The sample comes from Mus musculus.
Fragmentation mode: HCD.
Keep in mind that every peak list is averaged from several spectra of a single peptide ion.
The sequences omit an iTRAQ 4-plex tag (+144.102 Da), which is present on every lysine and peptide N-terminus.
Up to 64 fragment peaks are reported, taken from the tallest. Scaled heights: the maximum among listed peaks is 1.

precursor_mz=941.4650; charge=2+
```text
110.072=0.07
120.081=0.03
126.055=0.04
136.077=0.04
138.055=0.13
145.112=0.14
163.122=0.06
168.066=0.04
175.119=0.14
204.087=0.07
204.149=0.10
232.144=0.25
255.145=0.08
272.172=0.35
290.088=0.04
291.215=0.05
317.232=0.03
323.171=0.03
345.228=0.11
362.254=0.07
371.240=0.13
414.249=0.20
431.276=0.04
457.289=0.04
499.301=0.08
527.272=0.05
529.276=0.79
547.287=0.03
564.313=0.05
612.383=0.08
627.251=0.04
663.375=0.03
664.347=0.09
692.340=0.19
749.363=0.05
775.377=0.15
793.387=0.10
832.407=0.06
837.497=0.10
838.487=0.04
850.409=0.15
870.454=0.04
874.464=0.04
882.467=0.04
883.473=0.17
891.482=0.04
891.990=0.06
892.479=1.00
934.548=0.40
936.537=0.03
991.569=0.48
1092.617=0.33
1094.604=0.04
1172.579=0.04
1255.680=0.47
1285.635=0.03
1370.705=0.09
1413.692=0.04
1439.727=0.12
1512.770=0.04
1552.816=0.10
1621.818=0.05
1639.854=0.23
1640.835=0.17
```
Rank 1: SLS(ph)DYTGPPQLQVPR
Confidence: confident
Lower-ranked matches: none in contention
Mods: phosphorylation on S3
Chemical formula: C77[13C]3H129N21[15N]O28P
Intensity explained: 75%
From protein: Supervillin (Svil, Q8K4L3)
Residues the ladder does not order: P9-Q10
Annotation:
892.479 p-H3PO4²⁺
529.276 b4-H3PO4
991.569 y9
1255.680 y11
934.548 y8
272.172 y2
1092.617 y10
232.144 b1
414.249 b3-H3PO4
692.340 b5-H3PO4
850.409 b7-H3PO4
145.112 tag ion
175.119 y1
371.240 y3
1439.727 y13-H3PO4
345.228 b2
204.149 a1
837.497 y7
1552.816 y14-H3PO4
793.387 b6-H3PO4
1370.705 y12
499.301 y4
255.145 y2-NH3
612.383 y5
564.313 int PPQLQ
136.077 imm Y
1512.770 b13-H3PO4
1172.579 b10-H3PO4
627.251 b4
838.487 y7 M+1
323.171 int PPQ
663.375 int PPQLQV
317.232 a2